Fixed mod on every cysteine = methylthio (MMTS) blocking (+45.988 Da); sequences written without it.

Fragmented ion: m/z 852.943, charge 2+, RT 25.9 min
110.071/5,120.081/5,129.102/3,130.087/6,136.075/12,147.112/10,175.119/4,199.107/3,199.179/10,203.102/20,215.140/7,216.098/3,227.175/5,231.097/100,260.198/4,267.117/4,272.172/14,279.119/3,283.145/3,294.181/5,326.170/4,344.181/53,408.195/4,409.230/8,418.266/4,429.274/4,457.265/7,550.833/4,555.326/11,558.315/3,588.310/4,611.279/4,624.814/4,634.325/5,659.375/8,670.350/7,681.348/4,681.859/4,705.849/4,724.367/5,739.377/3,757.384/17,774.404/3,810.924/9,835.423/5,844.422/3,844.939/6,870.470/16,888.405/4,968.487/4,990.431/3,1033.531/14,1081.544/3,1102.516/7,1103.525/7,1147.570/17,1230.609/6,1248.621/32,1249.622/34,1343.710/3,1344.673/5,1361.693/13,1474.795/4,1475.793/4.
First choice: TEIITNYLSDHSAIK 99%
Elemental formula: C75H121N19O26; Monoisotopic mass: 1703.8730 Da; Backbone bonds with an ion: 12 of 14; Protein's organism: Homo sapiens; Neutral mass: 1703.871 Da; Order not fixed by the main ion series: T1-E2, S12-A13
Identified fragments:
- immonium H, 110.07
- y1-H2O, 129.10
- y1-NH3, 130.09
- immonium Y, 136.08
- y1, 147.11
- int II-CO, 199.18
- a2, 203.10
- int IT, 215.14
- int TN, 216.10
- int II, 227.18
- b2, 231.10
- y2, 260.20
- b3-H2O, 326.17
- b3, 344.18
- y4, 418.27
- a4, 429.27
- b4, 457.27
- y5, 555.33
- b5, 558.32
- y11²⁺, 624.81
- y6, 670.35
- y12²⁺, 681.35
- y7-H2O, 739.38
- y7, 757.38
- b7, 835.42
- prec-NH3²⁺, 844.42
- y8, 870.47
- y9, 1033.53
- y10, 1147.57
- y11-H2O, 1230.61
- y11, 1248.62
- y11 13C, 1249.62
- y12-H2O, 1343.71
- y12-NH3, 1344.67
- y12, 1361.69
- y13, 1474.80
- y13 13C, 1475.79

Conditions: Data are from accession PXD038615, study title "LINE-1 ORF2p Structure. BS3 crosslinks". Biological source: Homo sapiens. Purified recombinant human LINE-1 ORF2p was cross-linked with the reagent BS3 to obtain distance restraints for structural modelling. Full-length ORF2p was cross-linked at different BS3 amounts or times. Sample conditions: material: purified full-length ORF2p protein; treatment: BS3 cross-linker. The enzyme used for digestion was trypsin. Instrument used: Orbitrap Exploris 480. Fragmentation used: HCD.